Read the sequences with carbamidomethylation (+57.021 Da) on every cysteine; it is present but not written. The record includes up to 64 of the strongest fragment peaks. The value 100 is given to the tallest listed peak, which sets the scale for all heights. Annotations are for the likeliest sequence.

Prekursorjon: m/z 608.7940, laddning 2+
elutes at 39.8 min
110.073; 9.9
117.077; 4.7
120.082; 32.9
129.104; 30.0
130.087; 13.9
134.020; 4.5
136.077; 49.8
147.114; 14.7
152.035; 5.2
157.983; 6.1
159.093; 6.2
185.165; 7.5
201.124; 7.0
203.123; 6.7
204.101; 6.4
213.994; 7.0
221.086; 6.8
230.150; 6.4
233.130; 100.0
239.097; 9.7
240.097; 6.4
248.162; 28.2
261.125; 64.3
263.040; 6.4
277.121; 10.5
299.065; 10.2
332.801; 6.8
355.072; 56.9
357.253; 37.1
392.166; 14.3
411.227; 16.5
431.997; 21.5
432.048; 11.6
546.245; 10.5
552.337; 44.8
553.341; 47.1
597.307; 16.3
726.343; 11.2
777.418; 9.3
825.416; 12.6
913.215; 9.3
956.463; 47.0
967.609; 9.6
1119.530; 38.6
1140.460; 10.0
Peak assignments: y1 = 147.114; y2 = 248.162; y3 = 411.227; y4 = 597.307; y6 = 825.416; y7 = 956.463; y8 = 1119.530; b2 = 261.125; b3 = 392.166; y1-H2O = 129.104; y1-NH3 = 130.087; y2-H2O = 230.150; a2 = 233.130; internal MVEW = 546.245; immonium Y = 136.077; immonium W = 159.093
Matches:
1. PYMVEWYTK - confident
PTMs: none | Matched intensity: 53% | Protein match: Cytosolic 5'-nucleotidase 3A (NT5C3A, Q9H0P0) | Location: 147-155 | Species: Homo sapiens | Measured neutral mass: 1215.573 Da

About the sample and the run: Derived from Homo sapiens. Fragmentation by HCD.